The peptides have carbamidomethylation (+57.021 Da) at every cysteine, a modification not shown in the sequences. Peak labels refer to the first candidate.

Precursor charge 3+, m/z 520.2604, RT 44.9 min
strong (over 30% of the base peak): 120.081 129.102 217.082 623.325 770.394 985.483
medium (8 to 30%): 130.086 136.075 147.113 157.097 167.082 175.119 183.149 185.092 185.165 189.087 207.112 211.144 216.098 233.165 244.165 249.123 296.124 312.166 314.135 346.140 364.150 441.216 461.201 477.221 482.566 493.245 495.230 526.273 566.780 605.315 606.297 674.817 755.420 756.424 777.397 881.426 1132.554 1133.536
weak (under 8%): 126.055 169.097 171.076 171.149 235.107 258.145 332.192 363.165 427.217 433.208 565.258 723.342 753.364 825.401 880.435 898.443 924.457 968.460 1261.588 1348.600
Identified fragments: 332.192 is y(3) +QKG, 526.273 is y(5) +HG, 623.325 is y(6) +P, 312.166 is y(6)²⁺, 770.394 is y(7) +F, 898.443 is y(8) +Q, 985.483 is y(9) +S, 493.245 is y(9)²⁺, 1132.554 is y(10) +F, 566.780 is y(10)²⁺, 1261.588 is y(11) +E, 674.817 is y(12)²⁺ +S, 723.342 is y(13)²⁺ +P, 482.566 is y(13)³⁺, 211.144 is b(2) +LP, 427.217 is b(4) +SE, 606.297 is y(6)-NH3, 753.364 is y(7)-NH3, 881.426 is y(8)-NH3, 441.216 is y(8)-NH3²⁺, 968.460 is y(9)-NH3, 183.149 is a(2), 157.097 is int PS-CO, 167.082 is int PS-H2O, 185.092 is int PS, 189.087 is int SE-CO, 207.112 is int FS-CO, 216.098 is int SQ, 217.082 is int SE, 235.107 is int FS, 296.124 is int PSE-H2O, 314.135 is int PSE, 346.140 is int SEF-H2O, 363.165 is int FSQ, 364.150 is int SEF, 461.201 is int PSEF, 120.081 is imm(F)
ID: LPSEFSQFPHGQKG 99%
Modifications: none | Formula: C71H103N19O21 | Precursor mass error: +1.1 ppm | Intensity explained: 71% | Protein: Semenogelin-1 (SEMG1, P04279) | Taxon: Homo sapiens | Measured neutral mass: 1557.759 Da | Order taken from the database: H10-G11, Q12-G14

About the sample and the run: Species of origin: Homo sapiens. Sample details: clinical group: histologically normal; time: adult; material: prostate; extract: basic reversed-phase peptide fractionation; method: basic reversed-phase fractionation, LTQ Orbitrap Elite; fraction: 12. Ion dissociation was performed by HCD.